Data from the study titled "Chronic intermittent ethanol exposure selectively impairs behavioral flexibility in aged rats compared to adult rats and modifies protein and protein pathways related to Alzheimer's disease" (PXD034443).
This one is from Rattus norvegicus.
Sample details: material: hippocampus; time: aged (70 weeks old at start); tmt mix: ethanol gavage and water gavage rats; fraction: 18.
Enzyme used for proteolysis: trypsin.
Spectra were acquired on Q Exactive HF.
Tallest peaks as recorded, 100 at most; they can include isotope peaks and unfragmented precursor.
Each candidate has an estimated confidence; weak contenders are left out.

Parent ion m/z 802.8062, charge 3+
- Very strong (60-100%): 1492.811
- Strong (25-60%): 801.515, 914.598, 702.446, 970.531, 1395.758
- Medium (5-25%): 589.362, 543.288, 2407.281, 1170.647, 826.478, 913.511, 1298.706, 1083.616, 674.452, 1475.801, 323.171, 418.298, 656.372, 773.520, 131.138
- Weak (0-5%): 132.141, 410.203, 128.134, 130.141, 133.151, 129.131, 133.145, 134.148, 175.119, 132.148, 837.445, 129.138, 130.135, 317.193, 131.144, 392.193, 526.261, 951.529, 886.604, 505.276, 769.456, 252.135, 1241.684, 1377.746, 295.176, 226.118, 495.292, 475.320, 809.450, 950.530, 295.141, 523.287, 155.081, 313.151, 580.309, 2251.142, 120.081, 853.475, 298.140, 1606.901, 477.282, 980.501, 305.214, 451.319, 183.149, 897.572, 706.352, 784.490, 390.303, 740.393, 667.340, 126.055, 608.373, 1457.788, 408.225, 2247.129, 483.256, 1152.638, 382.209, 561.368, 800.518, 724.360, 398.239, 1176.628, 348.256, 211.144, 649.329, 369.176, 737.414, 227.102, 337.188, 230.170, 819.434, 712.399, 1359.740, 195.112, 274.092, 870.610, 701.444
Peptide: [TMTpro]-IGNLVLPPGASLGSGLIPEAAR
Conf.: almost certain, 99%
Mods: a TMTpro tag on the N-terminus; Molecular formula: C102[13C]7H185N27[15N]2O31; Precursor mass error: +0.0 ppm; Matched intensity: 77%; Cleavages seen: 18 of 21; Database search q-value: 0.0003; Observed mass: 2405.397 Da; Residues whose order the peaks leave open: V5-L6, P18-E19
Marked peaks:
mz,ion
1492.811,y16
914.598,b6
702.446,b4
970.531,y10
1395.758,y15
589.362,b3
543.288,y5
1170.647,y12
826.478,y8
913.511,y9
1298.706,y14
1083.616,y11
674.452,a4
323.171,PPGA internal
418.298,b1
656.372,y6
131.138,reporter ion
132.141,reporter ion
410.203,PPGAS internal
128.134,reporter ion
130.141,reporter ion
133.151,reporter ion
129.131,reporter ion
133.145,reporter ion
134.148,reporter ion
175.119,y1
132.148,reporter ion
129.138,reporter ion
130.135,reporter ion
317.193,y3
131.144,reporter ion
526.261,y5-NH3
886.604,a6
769.456,y7
252.135,PPG internal
1241.684,y13
1377.746,y15-H2O
226.118,PGA internal
475.320,b2
809.450,y8-NH3
523.287,PPGASL internal
155.081,PG internal
313.151,PGAS internal
298.140,PEA internal
305.214,tag ion
183.149,LP-CO internal
897.572,b6-NH3
784.490,b5-NH3
390.303,a1
483.256,PGASLG internal
1152.638,y12-H2O
561.368,a3
211.144,LP internal
369.176,PEAA internal
227.102,PE internal
195.112,PP internal